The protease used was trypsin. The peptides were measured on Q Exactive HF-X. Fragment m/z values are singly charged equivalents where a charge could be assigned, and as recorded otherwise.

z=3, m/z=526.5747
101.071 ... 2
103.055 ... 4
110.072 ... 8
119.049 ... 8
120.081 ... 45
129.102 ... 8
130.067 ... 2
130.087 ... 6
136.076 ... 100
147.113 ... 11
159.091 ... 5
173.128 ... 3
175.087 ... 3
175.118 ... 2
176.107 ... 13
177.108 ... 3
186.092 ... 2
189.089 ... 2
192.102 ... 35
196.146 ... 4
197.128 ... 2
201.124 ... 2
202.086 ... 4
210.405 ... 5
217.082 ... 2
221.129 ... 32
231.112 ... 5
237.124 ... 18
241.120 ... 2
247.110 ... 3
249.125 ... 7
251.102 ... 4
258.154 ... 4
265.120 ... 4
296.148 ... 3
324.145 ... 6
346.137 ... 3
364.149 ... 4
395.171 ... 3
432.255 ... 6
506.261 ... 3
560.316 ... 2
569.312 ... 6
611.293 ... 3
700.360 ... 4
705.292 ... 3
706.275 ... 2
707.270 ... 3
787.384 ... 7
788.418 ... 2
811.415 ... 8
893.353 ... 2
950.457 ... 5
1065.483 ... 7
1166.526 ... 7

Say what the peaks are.
136.076: immonium Y
120.081: immonium F
221.129: internal TF-CO
237.124: a2
147.113: y1
129.102: y1-H2O
110.072: immonium H
1166.526: y9
249.125: internal TF
787.384: y6
1065.483: y8
324.145: internal HW
432.255: y3
569.312: y4
130.087: y1-NH3
950.457: y7
231.112: internal TF-H2O
159.091: immonium W
364.149: internal FTD
265.120: b2
346.137: internal FTD-H2O
247.110: b2-H2O
296.148: internal HW-CO
217.082: internal TD

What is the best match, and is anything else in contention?
YTFTDYAM[+15.9949]HWVK (secure)

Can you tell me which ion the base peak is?
m/z 136.076 = immonium Y; the immonium ion of tyrosine.

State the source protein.
Ig-like domain-containing protein (ENSRNOG00000062657, A0A8I6G1P7), residues 62 to 73 (shared; other genes: 3).